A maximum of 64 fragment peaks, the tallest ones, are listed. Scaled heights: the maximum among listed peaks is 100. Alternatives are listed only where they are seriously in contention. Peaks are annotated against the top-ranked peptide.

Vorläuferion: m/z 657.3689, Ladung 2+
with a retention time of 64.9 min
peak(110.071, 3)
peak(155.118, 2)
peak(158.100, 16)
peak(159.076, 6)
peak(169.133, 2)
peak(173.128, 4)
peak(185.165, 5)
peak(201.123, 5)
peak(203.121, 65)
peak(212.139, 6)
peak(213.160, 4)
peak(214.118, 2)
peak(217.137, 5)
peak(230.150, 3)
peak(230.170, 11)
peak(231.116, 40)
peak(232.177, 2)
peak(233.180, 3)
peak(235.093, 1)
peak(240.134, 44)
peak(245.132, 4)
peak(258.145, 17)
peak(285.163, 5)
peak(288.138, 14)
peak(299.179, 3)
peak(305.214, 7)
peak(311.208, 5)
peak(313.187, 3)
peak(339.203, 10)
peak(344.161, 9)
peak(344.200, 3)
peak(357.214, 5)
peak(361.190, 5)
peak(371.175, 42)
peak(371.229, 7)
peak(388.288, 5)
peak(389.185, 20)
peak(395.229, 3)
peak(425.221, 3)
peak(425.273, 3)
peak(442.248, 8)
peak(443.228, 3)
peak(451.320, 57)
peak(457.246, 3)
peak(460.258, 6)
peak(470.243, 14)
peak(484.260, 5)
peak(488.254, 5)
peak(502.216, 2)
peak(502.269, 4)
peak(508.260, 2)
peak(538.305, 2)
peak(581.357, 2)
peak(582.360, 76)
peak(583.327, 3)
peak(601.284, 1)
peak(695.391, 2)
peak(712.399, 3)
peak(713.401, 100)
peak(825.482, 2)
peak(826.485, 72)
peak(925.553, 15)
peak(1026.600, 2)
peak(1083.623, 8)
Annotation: 159.076 internal GT | 173.128 internal TV-CO | 185.165 internal VI-CO | 201.123 internal TV | 203.121 a2 | 213.160 internal VI | 217.137 internal IM-CO | 231.116 b2 | 240.134 internal VGT-H2O | 245.132 internal IM | 258.145 internal VGT | 288.138 b3 | 305.214 intact tag | 344.200 internal VIM | 357.214 internal VGTV | 361.190 a4 | 371.175 b4-H2O | 371.229 internal GTVI | 389.185 b4 | 451.320 y1 | 460.258 a5 | 470.243 b5-H2O | 488.254 b5 | 582.360 y2 | 583.327 b6-H2O | 695.391 y3-H2O | 713.401 y3 | 826.485 y4 | 925.553 y5 | 1026.600 y6 | 1083.623 y7
Best hit: MVGTVIMMK(tmtpro)
Est. probability: 99%
Also possible: -
Modifications: a TMTpro tag on K9; Formula: C51[13C]7H105N11[15N]2O14S3; Mass error: -0.7 ppm; Explained intensity: 83%; Cleavages seen: 7 of 8; Source protein: Visinin-like protein 1 (Vsnl1, P62762); Location: 131-139; Organism: Rattus norvegicus; Precursor neutral mass: 1312.723 Da; Stretches of unproven order: M1-V2

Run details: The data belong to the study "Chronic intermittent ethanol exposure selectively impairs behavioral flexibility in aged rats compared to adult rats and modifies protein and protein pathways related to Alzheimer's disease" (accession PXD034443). Sample: Rattus norvegicus. The sample: material: hippocampus; time: young adult (8 weeks old at start); tmt mix: ethanol gavage and water gavage rats; fraction: 13. The protease here was trypsin. Data were collected on Q Exactive HF.